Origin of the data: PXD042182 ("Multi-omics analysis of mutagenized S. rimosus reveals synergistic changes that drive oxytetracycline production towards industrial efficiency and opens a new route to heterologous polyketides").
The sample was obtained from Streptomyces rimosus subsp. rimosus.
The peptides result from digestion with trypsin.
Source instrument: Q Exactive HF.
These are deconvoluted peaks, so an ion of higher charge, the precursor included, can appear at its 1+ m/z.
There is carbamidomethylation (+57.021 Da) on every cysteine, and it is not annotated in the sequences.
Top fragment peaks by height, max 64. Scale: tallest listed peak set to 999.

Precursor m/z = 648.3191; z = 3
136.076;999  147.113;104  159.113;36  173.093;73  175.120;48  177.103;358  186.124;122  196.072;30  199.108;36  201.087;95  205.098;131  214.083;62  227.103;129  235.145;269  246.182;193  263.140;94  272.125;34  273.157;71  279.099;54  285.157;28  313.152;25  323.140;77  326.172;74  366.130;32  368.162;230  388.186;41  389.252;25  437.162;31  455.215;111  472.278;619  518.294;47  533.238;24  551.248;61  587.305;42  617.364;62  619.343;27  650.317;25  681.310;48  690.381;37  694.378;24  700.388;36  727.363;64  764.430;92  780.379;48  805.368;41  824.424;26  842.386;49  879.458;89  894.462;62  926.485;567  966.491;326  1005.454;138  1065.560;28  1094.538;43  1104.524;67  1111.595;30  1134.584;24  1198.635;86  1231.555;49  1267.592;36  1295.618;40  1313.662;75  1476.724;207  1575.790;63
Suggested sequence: GFYVYDSGKPELDPEVK (confident, 99%)
Modified residues: none
Monoisotopic mass: 1941.9360 Da
Explained intensity: 70%
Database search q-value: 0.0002
From protein: Fatty acid oxidation complex subunit alpha (fadJ2, A0ABY3YXY3)
Position in protein: 605-621
Measured neutral mass: 1941.935 Da
Order taken from the database: G1-F2, G8-K9, P10-E11, P14-E15
Peak annotations:
ion	m/z
y1 +K	147.113
y2 +V	246.182
y4 +PE	472.278
y5 +D	587.305
y6 +L	700.388
y8 +PE	926.485
y10 +GK	1111.595
y11 +S	1198.635
y12 +D	1313.662
y13 +Y	1476.724
y14 +V	1575.790
b2 +GF	205.098
b3 +Y	368.162
a2	177.103
int. GK	186.124
int. PE-CO	199.108
int. PE	227.103
int. YV-CO	235.145
int. YV	263.140
int. SGK	273.157
int. YD	279.099
int. LDP	326.172
int. YDS	366.130
int. DSGK	388.186
int. PELD	455.215
int. PELDPE	681.310
imm Y	136.076